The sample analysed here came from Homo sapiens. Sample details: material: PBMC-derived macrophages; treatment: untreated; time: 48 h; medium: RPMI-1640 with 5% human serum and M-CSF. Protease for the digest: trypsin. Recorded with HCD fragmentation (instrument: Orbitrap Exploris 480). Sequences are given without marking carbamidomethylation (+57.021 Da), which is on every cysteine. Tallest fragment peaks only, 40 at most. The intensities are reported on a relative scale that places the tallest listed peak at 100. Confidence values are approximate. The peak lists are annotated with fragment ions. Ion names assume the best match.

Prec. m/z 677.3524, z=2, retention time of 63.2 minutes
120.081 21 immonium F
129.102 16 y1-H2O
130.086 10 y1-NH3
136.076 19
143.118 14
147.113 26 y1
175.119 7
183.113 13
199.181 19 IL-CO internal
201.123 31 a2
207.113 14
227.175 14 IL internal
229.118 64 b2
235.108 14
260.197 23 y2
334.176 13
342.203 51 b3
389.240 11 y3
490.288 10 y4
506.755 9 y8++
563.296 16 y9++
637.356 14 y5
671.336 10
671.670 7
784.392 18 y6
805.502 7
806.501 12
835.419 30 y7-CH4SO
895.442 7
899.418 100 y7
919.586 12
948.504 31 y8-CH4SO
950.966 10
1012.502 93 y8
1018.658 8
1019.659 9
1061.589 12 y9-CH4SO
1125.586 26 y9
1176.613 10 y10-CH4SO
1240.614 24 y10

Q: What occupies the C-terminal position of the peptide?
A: Lysine (K)

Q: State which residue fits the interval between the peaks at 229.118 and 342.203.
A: gap=113.085; residue=leucine or isoleucine (L/I); residue mass=113.084

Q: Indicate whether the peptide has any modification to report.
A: Reportable modification: yes; oxidation on M6.

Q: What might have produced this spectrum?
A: LDILDM(+15.99)FTEIK
Estimated confidence: almost certain
Lower-ranked matches: none

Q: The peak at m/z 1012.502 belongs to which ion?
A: For m/z 1012.502, the assignment is y8: the last 8 residues (LDMFTEIK), charge 1+.

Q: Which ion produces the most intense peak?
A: The peak at m/z 899.418 is the ion y7, which here means the last 7 residues (DMFTEIK), charge 1+.

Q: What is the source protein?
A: Adenylosuccinate synthetase isozyme 2 (ADSS2, P30520), residues 363 to 373.

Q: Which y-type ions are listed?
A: y1, y2, y3, y4, y5, y6, y7, y8, y9 and y10.